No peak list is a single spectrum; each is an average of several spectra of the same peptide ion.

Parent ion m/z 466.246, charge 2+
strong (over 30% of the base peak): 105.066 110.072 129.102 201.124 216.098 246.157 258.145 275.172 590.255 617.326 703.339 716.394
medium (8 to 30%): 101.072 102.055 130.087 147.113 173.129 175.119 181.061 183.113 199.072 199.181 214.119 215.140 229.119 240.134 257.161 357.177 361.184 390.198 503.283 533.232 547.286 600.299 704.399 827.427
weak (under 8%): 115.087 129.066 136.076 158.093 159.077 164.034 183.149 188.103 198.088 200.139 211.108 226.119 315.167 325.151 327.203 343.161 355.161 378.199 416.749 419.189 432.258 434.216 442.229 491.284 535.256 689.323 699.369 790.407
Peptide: SQVNLDQK
Reliability: 99%
Calculated mass: 930.4771 Da | Bonds covered: 6 of 7
Explained peaks: imm. Q (101.072); y1-H2O (129.102); y1-NH3 (130.087); y1 (147.113); a2 (188.103); b2-H2O (198.088); b2-NH3 (199.072); b2 (216.098); y2-H2O (257.161); y2-NH3 (258.145); y2 (275.172); b3 (315.167); internal-VNL (327.203); internal-NLD (343.161); internal-LDQ (357.177); y3 (390.198); internal-VNLD (442.229); y4 (503.283); y5-NH3 (600.299); y5 (617.326); y6-NH3 (699.369); y6 (716.394); y7-NH3 (827.427)

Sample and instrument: The sample was sourced from Escherichia coli. Fragmentation: HCD.